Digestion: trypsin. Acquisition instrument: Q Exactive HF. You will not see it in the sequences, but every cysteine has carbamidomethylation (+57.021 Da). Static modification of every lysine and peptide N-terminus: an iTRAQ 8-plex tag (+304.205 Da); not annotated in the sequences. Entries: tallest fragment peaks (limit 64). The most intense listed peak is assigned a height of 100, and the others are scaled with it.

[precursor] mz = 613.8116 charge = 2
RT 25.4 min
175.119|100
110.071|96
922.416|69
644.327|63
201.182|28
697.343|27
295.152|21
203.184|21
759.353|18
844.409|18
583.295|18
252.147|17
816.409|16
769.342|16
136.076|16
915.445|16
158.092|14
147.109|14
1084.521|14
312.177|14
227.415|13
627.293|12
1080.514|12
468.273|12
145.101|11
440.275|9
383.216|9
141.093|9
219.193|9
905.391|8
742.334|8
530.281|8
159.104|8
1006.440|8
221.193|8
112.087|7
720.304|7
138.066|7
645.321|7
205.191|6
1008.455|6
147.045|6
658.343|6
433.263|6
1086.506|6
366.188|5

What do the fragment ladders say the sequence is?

Precursor record: m/z 613.8116 | charge 2+ | neutral mass 1225.609 Da.

y series, C-terminal residue first, counted from water plus a proton (19.018):
y1 175.119: +156.101 = R
y2 312.177: +137.058 = H
y3 383.216: +71.039 = A
y4 530.281: +147.065 = F
y5 644.327: +114.046 = N
y6 759.353: +115.026 = D
From the final y ion to the full peptide (MH+): 467.26 = Y with the terminal +304.21

For the b series, read from the N-terminus and start from a proton (1.007):
b1 468.273: +467.266 = Y with the terminal +304.21
b2 583.295: +115.022 = D
b3 697.343: +114.048 = N
b4 844.409: +147.066 = F
b5 915.445: +71.036 = A
(MH+ - H2O) less the final b ion: 293.16 = possibly H + R (order not shown)

Sequence matched: YDNFAHR (theoretical mass 1225.615 Da).

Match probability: 99%
Peak identities: 175.119 y1, 110.071 imm. H, 644.327 y5, 697.343 b3, 295.152 y2-17, 759.353 y6, 844.409 b4, 583.295 b2, 136.076 imm. Y, 915.445 b5, 158.092 y1-17, 312.177 y2, 627.293 y5-17, 468.273 b1, 440.275 a1, 383.216 y3, 742.334 y6-17, 530.281 y4, 112.087 imm. R-17, 366.188 y3-17